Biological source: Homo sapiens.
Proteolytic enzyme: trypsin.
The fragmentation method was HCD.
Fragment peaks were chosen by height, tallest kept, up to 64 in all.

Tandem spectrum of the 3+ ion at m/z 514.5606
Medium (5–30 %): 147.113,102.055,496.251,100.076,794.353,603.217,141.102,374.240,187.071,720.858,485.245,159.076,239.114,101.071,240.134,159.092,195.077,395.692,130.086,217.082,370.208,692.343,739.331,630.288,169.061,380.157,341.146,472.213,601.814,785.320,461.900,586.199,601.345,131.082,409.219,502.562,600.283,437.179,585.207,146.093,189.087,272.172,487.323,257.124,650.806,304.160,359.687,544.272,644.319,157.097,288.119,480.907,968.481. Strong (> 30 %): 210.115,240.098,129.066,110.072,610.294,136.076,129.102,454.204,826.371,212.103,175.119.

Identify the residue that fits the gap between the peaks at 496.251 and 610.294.
Spacing 114.043 -> asparagine (N), residue mass 114.043.

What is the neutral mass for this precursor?
1540.660 Da, where the mass equals 3 times (m/z − 1.00728).

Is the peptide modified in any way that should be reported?
Yep: carbamidomethylation on C2.

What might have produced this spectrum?
QC[Carbamidomethyl]QEGLSENSAYR (high); QQC[Carbamidomethyl]EGLSENSAYR (very low)
The peaks leave doubt about the order of one residue pair.

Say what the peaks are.
a1 101.071
Imm-E 102.055
Imm-Y 136.076
y1 175.119
y3 409.219
y4 496.251
b5-H2O 585.207
b5 603.217
y5 610.294
y6 739.331
b7-H2O 785.320
y7 826.371